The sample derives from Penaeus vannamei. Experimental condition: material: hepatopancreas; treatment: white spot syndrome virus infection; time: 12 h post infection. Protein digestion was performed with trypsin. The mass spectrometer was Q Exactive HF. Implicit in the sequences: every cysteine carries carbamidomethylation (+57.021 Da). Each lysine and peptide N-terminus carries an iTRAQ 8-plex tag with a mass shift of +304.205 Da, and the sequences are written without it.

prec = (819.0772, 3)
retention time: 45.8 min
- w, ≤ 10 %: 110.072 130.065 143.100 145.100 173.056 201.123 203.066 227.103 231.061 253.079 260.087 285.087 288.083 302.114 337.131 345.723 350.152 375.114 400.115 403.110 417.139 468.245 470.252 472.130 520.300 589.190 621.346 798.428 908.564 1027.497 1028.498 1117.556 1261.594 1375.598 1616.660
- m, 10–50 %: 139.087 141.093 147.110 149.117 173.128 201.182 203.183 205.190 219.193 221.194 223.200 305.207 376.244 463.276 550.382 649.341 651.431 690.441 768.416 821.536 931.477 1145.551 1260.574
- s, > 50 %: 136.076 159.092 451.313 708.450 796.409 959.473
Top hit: ASGEFYWDDGDSLGTVK
Estimated probability: 99%
Molecular formula: C96[13C]14H163N25[15N]2O36
Theoretical neutral mass: 2454.2164 Da
Cleavages seen: 15 of 16
Order not fixed by the main ion series: G10-D11
Fragment annotation: 136.076 (immonium Y); 159.092 (immonium W); 173.056 (internal-DG); 173.128 (internal-SL-CO); 201.123 (internal-SL); 203.066 (internal-DS); 231.061 (internal-DD); 260.087 (internal-GDS); 288.083 (internal-DDG); 302.114 (internal-WD); 345.723 (y4-H2O^2+); 375.114 (internal-DGDS); 376.244 (b1); 403.110 (internal-DDGD); 417.139 (internal-WDD); 451.313 (y1); 463.276 (b2); 520.300 (b3); 550.382 (y2); 621.346 (a4); 649.341 (b4); 651.431 (y3); 690.441 (y4-H2O); 708.450 (y4); 768.416 (a5); 796.409 (b5); 821.536 (y5); 908.564 (y6); 931.477 (a6); 959.473 (b6); 1117.556 (a7); 1145.551 (b7); 1260.574 (b8); 1375.598 (b9); 1616.660 (b12-H2O)